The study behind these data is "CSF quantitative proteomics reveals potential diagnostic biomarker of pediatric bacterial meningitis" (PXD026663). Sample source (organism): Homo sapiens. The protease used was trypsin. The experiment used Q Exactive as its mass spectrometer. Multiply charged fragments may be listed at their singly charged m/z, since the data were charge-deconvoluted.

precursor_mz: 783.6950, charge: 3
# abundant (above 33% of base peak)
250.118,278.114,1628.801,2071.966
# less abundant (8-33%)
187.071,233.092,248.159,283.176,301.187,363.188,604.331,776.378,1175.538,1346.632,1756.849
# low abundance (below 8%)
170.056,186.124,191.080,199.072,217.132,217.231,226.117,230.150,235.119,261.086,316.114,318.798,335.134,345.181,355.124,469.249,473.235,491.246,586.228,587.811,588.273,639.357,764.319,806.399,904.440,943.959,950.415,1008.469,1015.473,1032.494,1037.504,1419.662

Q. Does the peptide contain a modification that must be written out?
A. No modifications to list.

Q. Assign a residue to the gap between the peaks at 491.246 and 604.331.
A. Delta = 113.085; match: leucine or isoleucine (L/I) (residue mass 113.084).

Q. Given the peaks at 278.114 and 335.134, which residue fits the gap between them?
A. The gap is 57.020, which matches glycine (G), residue mass 57.021.

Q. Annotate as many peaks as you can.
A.
248.16: y2+ +TK
363.19: y3+ +D
491.25: y4+ +Q
604.33: y5+ +L
776.38: y7+ +GD
904.44: y8+ +Q
1032.49: y9+ +Q
1346.63: y11+ +WQ
1628.80: y14+ +PGK
1756.85: y16+ +GA
2071.97: y19+ +GEE
278.11: b2+ +NY
335.13: b3+ +G
230.15: y2-H2O+
473.24: y4-H2O+
1015.47: y9-NH3+
261.09: b2-NH3+
250.12: a2+
186.12: internal-GK
187.07: internal-GE
226.12: internal-GAP
283.18: internal-PGK
316.11: internal-GEE

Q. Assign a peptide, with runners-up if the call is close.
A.
* NYGEEGAPGKWQQQGDLQDTK 0.99

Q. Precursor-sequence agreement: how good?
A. The expected m/z is 783.6962, making the error -1.6 ppm.

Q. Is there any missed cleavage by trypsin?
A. Missed cleavage count: 1; located after K10.

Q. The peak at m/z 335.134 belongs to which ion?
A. Identity of m/z 335.134: b3+ - the first 3 residues (NYG), charge 1+.

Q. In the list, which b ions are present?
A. b2 and b3.